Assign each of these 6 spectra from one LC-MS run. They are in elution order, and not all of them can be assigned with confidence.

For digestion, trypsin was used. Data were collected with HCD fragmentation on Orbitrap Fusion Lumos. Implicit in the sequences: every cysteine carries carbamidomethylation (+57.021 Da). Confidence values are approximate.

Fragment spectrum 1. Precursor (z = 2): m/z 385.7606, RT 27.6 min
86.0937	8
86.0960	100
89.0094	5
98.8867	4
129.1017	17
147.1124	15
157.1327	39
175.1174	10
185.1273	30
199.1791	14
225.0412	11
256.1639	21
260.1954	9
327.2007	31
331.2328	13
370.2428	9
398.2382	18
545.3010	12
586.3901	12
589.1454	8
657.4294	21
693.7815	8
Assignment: IAAAIALK
ID confidence: strong
Alternative assignments: n/a
Calculated mass: 769.5062 Da | Bond coverage: 7 of 7 | Precursor neutral mass: 769.507 Da
Peak identities: 86.0960 -> immonium L/I; 129.1017 -> y1-H2O; 147.1124 -> y1; 157.1327 -> a2; 185.1273 -> b2; 256.1639 -> b3; 260.1954 -> y2; 327.2007 -> b4; 331.2328 -> y3; 586.3901 -> y6; 657.4294 -> y7

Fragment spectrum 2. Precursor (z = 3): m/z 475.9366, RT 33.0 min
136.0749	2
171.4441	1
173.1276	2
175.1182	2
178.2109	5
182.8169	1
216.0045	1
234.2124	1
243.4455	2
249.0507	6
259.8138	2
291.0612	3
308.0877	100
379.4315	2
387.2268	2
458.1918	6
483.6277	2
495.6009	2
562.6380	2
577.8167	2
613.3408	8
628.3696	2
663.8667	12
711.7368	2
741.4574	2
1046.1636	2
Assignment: VTALRLPGGASMPR
ID confidence: weak
Alternative assignments: n/a
Precursor neutral mass: 1424.788 Da
Peak identities: 173.1276 -> a2; 175.1182 -> y1; 577.8167 -> b12++; 613.3408 -> y12++; 663.8667 -> y13++

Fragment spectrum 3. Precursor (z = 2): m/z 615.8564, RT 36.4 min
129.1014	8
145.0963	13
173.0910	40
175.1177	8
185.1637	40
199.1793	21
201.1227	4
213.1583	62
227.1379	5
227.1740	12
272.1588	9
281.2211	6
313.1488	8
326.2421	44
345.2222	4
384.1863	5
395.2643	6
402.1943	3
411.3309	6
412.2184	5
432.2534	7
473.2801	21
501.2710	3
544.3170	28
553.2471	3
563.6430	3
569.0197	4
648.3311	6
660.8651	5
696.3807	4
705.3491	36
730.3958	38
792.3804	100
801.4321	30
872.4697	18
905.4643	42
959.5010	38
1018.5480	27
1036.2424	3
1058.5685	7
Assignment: IVITTQESAIR
ID confidence: very weak
Alternative assignments: n/a
Precursor neutral mass: 1229.698 Da
Peak identities: 175.1177 -> y1; 185.1637 -> a2; 213.1583 -> b2; 326.2421 -> b3; 872.4697 -> b8; 905.4643 -> y8; 1018.5480 -> y9
Looks chimeric with: TAVSAAWAGAGIR (2+), giving 173.0910 -> b2; 272.1588 -> b3; 345.2222 -> y3; 473.2801 -> y5; 544.3170 -> y6; 730.3958 -> y7; 801.4321 -> y8; 959.5010 -> y10; 1058.5685 -> y11

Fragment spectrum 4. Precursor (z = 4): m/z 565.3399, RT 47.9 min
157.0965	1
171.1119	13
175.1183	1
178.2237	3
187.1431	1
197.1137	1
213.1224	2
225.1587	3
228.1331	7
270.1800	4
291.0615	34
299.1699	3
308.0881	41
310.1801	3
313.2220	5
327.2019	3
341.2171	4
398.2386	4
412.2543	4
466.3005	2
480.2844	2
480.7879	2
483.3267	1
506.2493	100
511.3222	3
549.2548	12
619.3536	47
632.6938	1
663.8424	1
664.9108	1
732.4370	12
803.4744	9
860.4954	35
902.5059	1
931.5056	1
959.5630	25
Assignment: NLIGIQTLGTFTPVLIALAFR
ID confidence: very weak
Alternative assignments: n/a
Precursor neutral mass: 2257.330 Da
Peak identities: 175.1183 -> y1; 197.1137 -> y3++; 228.1331 -> b2; 313.2220 -> a3; 341.2171 -> b3; 398.2386 -> b4; 480.2844 -> y18++++; 483.3267 -> a5; 511.3222 -> b5; 959.5630 -> y18++

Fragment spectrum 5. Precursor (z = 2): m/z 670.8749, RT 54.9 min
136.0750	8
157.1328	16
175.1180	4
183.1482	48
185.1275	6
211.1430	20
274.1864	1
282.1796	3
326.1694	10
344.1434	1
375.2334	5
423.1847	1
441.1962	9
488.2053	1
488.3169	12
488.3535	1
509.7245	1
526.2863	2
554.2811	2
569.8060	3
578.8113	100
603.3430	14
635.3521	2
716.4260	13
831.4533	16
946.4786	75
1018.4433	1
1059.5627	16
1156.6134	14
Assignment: ALPSLREENRR
ID confidence: moderate
Alternative assignments: n/a
Precursor neutral mass: 1339.735 Da
Peak identities: 157.1328 -> a2; 175.1180 -> y1; 183.1482 -> LP-CO internal; 185.1275 -> b2; 211.1430 -> LP internal; 282.1796 -> b3; 569.8060 -> y9-H2O++; 578.8113 -> y9++; 635.3521 -> y10++; 1059.5627 -> y8; 1156.6134 -> y9

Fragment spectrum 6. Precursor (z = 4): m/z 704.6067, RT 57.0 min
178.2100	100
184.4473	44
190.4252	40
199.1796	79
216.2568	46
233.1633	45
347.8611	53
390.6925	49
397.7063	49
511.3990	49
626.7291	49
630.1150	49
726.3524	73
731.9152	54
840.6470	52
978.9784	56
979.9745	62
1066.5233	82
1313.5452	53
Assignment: IIGDFIEAGATYITFHPEATQHIDR
ID confidence: weak
Alternative assignments: n/a
Precursor neutral mass: 2814.398 Da
Peak identities: 199.1796 -> a2; 726.3524 -> y12++; 978.9784 -> y17++; 1066.5233 -> y9